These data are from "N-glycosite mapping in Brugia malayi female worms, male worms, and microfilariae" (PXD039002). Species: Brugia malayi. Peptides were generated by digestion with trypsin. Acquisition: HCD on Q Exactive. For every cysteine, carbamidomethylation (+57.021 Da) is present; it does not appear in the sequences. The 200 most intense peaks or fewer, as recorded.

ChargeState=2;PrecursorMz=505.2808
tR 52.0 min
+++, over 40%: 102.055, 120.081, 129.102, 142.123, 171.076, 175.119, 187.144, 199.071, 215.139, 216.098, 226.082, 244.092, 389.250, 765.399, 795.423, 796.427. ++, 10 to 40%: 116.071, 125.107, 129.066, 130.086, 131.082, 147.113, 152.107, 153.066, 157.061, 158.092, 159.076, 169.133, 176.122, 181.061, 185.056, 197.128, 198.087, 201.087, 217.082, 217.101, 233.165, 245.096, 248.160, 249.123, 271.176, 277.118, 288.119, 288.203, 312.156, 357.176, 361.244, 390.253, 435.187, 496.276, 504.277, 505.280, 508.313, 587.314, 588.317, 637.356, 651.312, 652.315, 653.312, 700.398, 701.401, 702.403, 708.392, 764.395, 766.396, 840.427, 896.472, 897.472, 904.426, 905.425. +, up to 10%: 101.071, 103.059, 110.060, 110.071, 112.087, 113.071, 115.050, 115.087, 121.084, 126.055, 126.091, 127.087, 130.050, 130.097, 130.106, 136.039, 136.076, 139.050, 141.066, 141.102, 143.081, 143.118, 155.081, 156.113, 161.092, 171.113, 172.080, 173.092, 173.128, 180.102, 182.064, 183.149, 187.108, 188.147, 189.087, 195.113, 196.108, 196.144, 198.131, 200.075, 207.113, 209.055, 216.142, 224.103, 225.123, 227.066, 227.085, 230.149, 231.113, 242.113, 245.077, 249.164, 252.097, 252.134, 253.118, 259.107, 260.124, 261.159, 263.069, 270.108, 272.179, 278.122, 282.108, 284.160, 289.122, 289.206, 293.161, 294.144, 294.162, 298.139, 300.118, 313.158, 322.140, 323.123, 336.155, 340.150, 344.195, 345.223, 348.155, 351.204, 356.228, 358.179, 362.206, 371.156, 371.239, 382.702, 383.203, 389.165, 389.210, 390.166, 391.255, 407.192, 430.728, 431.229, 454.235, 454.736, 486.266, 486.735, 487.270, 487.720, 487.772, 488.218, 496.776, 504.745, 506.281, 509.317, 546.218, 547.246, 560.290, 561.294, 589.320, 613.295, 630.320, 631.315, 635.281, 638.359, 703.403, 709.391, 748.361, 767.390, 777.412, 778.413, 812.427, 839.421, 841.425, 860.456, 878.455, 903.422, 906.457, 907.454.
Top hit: LTSAEFLTK
Reliability: 99%
Modified residues: none; Theoretical neutral mass: 1008.5492 Da; Mass error: -2.1 ppm; Share of listed intensity explained: 32%; Bonds covered: 8 of 8; Species: Brugia malayi; Measured neutral mass: 1008.547 Da
Explained peaks: y(7)+ 795.423; a(2)+ 187.144; immonium E 102.055; b(2)+ 215.139; y(7)+ M+1 796.427; immonium F 120.081; y(1)-H2O+ 129.102; y(8)+ 896.472; int SAE 288.119; parent++ 505.280; y(2)+ 248.160; b(2)-H2O+ 197.128; y(1)+ 147.113; y(1)-NH3+ 130.086; y(4)+ 508.313; y(8)+ M+1 897.472; y(6)+ 708.392; y(3)+ 361.244; y(5)+ 637.356; int SAEF 435.187; parent-H2O++ 496.276; a(2)+ M+1 188.147; y(2)-H2O+ 230.149; b(3)-H2O+ 284.160; int TSA-H2O 242.113; b(2)+ M+1 216.142; y(6)+ M+1 709.391; int SAE-H2O 270.108; int AEF 348.155; y(7)-H2O+ 777.412; int FLT-H2O 344.195; immonium E M+1 103.059; y(4)+ M+1 509.317; parent-H2O++ M+1 496.776; int TSA 260.124; int FLT 362.206; b(2)-H2O+ M+1 198.131; y(5)+ M+1 638.359; int TSAE 389.165; y(2)+ M+1 249.164; y(7)-H2O++ 389.210; y(7)-H2O+ M+1 778.413; y(8)-H2O+ 878.455; int SAE M+1 289.122; immonium F M+1 121.084